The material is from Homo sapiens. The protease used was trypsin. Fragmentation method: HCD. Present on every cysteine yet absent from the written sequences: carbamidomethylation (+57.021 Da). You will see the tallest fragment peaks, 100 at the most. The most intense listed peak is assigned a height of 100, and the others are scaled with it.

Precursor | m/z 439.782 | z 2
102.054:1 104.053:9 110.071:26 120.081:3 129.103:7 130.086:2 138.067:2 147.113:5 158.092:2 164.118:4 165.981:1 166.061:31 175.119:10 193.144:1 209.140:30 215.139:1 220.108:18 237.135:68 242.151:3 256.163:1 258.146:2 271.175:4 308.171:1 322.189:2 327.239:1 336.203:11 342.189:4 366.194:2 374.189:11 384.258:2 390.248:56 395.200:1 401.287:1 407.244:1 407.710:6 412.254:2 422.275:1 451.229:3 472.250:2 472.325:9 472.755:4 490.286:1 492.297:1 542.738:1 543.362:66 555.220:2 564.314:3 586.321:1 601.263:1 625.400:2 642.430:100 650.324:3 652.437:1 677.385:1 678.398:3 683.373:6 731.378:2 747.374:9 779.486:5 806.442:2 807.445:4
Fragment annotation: 110.07 is imm H; 158.09 is y1-NH3; 175.12 is y1; 209.14 is a2; 237.14 is b2; 242.15 is internal VAA; 271.18 is y2-NH3; 308.17 is internal HVA; 336.20 is b3; 384.26 is y3-NH3; 390.25 is y7++; 401.29 is y3; 407.24 is b4; 472.33 is y4; 543.36 is y5; 625.40 is y6-NH3; 642.43 is y6; 779.49 is y7
First choice: VHVAALLR
Confidence in the match: 0.99
Alternatives: n/a
Modified residues: none; Calculated monoisotopic mass: 877.5498 Da; Matched intensity: 70%; From protein: Focadhesin (FOCAD, Q5VW36); Location: 1160-1167